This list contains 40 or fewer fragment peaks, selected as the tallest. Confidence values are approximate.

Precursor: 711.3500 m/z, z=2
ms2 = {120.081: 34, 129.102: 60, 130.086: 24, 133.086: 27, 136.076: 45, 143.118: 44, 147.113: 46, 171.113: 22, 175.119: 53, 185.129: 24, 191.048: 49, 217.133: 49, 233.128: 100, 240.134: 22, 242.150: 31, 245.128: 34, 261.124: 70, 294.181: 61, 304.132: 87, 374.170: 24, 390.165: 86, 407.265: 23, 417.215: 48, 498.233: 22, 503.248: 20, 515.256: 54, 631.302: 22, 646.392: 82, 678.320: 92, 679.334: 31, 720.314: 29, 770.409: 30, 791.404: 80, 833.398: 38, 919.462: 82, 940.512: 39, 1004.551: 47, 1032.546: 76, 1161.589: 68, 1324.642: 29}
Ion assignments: 233.128 is a2, 678.320 is y5, 390.165 is b3, 919.462 is y7, 791.404 is y6, 1032.546 is y8, 261.124 is b2, 1161.589 is y9, 515.256 is y4, 175.119 is y1, 136.076 is Y immonium, 242.150 is internal LQ, 1324.642 is y10, 498.233 is y4-NH3, 631.302 is b5, 503.248 is b4
Possible identities:
1) PYQ[Deamidated]LQIYPNER, 0.90
Modifications: deamidation on Q3
Formula: C65H96N16O20
Intensity explained: 49%
Cleavages seen: 8 of 10
Source protein: Dipeptidyl peptidase 9 (DPP9, Q86TI2)
Organism: Homo sapiens
Residues the ladder does not order: P8-E10

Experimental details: Organism of origin: Homo sapiens. Experimental condition: run type: fraction series; strain: HEK293; material: cells; dose: 250 µg peptide; fraction: 05. Enzyme used for proteolysis: trypsin. Spectra were acquired by HCD fragmentation.